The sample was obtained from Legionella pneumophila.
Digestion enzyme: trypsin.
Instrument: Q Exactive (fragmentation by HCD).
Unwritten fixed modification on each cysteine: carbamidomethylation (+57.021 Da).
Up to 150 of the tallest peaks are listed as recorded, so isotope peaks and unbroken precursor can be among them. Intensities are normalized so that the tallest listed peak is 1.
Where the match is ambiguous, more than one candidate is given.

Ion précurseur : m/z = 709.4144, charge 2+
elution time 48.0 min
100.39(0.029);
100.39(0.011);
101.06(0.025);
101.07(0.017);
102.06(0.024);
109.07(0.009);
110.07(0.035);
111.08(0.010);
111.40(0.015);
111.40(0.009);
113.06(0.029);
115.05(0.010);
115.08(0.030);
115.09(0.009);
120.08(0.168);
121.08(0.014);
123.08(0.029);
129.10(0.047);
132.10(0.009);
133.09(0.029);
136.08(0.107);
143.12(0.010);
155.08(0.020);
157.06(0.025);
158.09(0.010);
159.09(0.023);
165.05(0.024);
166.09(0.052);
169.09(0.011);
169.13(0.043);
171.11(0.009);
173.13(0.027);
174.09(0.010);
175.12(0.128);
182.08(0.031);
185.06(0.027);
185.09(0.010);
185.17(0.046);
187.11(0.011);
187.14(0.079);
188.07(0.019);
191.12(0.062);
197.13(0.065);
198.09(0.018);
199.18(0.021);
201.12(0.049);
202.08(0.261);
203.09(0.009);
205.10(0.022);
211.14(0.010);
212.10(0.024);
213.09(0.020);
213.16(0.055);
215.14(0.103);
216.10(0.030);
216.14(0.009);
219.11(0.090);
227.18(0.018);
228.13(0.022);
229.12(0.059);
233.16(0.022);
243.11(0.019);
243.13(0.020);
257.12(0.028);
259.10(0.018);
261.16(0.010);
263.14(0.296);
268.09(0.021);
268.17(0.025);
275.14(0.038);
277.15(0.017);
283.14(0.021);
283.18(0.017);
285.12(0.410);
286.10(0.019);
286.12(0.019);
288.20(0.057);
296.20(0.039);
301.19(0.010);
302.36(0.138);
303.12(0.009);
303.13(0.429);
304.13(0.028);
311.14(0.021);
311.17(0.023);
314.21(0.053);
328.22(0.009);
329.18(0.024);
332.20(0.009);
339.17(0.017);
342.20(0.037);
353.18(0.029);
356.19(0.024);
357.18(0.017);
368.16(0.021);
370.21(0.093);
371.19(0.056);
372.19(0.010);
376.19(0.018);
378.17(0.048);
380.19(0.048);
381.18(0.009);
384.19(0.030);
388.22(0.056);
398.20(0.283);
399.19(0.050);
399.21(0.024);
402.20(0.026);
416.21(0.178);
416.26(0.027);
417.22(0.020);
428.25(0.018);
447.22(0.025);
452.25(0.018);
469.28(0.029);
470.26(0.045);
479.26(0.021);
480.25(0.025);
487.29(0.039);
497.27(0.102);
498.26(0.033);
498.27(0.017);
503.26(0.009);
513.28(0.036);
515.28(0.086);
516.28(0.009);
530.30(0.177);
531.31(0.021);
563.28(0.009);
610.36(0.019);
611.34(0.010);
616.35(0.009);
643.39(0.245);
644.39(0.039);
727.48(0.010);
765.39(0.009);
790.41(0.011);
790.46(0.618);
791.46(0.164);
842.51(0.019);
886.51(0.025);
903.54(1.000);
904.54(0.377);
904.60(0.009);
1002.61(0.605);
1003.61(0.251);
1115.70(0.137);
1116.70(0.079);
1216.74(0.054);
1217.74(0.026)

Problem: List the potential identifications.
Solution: SNTLVIFINQIR
Confidence in the match: high, 99%

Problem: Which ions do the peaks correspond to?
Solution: 101.07 [immonium Q]; 120.08 [immonium F]; 121.08 [immonium F isotope]; 158.09 [y1-NH3]; 174.09 [a2]; 175.12 [y1]; 185.06 [b2-NH3]; 185.17 [int LV-CO]; 187.14 [int TL-CO]; 197.13 [int TL-H2O]; 198.09 [int NT-H2O]; 202.08 [b2]; 203.09 [b2 isotope]; 213.16 [int LV]; 215.14 [int TL]; 216.10 [int NT]; 216.14 [int TL isotope]; 228.13 [int IN]; 233.16 [int IF-CO]; 243.11 [int NQ]; 261.16 [int IF]; 275.14 [a3]; 285.12 [b3-H2O]; 286.10 [b3-NH3]; 286.12 [b3-H2O isotope]; 288.20 [y2]; 296.20 [int TLV-H2O]; 303.13 [b3]; 304.13 [b3 isotope]; 311.17 [int NTL-H2O]; 314.21 [int TLV]; 329.18 [int NTL]; 356.19 [int INQ]; 388.22 [a4]; 398.20 [b4-H2O]; 399.19 [b4-NH3]; 399.21 [b4-H2O isotope]; 416.21 [b4]; 416.26 [y3]; 417.22 [b4 isotope]; 428.25 [int NTLV]; 469.28 [int INQI]; 487.29 [a5]; 497.27 [b5-H2O]; 498.26 [b5-NH3]; 498.27 [b5-H2O isotope]; 503.26 [int FINQ]; 513.28 [y4-NH3]; 515.28 [b5]; 516.28 [b5 isotope]; 530.30 [y4]; 531.31 [y4 isotope]; 610.36 [b6-H2O]; 611.34 [b6-NH3]; 643.39 [y5]; 644.39 [y5 isotope]; 790.46 [y6]; 791.46 [y6 isotope]; 886.51 [y7-NH3]; 903.54 [y7]; 904.54 [y7 isotope]; 1002.61 [y8]; 1003.61 [y8 isotope]; 1115.70 [y9]; 1116.70 [y9 isotope]; 1216.74 [y10]; 1217.74 [y10 isotope]

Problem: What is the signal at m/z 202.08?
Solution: At m/z 202.08: b2, corresponding to the first 2 residues (SN), charge 1+.